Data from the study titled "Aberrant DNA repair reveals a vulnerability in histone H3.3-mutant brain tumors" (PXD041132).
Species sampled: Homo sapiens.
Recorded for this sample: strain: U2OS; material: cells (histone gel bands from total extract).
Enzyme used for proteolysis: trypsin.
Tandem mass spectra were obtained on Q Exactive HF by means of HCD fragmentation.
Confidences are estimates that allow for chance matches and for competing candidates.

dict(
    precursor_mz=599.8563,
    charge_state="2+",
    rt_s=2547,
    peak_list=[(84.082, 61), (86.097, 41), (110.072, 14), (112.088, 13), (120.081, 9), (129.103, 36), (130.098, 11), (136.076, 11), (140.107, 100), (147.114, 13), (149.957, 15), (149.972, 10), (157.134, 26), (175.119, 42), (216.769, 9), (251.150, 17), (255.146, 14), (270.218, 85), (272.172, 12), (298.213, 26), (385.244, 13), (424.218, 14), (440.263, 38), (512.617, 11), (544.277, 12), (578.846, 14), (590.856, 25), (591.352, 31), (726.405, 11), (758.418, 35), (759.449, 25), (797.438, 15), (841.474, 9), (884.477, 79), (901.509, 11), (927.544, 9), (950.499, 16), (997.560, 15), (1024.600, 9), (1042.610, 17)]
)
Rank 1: K[Propionyl]LSAFRPAPR, 85%
Modifications: propionylation on K1
Theoretical neutral mass: 1197.6982 Da
Precursor mass error: -0.1 ppm
Matched intensity: 56%
Bond coverage: 5 of 9
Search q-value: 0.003
Protein's organism: Homo sapiens
Neutral mass: 1197.698 Da
Residues the ladder does not order: K1-L2, A4-R6, P7-A8
Fragment ions:
270.218 → a2
884.477 → y8-NH3
175.119 → y1
86.097 → immonium L/I
440.263 → y4
591.352 → parent-NH3^2
157.134 → a1
298.213 → b2
759.449 → b6
590.856 → parent-H2O^2
997.560 → y9-NH3
797.438 → y7-NH3
255.146 → y2-NH3
112.088 → immonium R-NH3
385.244 → b3
272.172 → y2
901.509 → y8
726.405 → y6-NH3
927.544 → b8
1024.600 → b9
120.081 → immonium F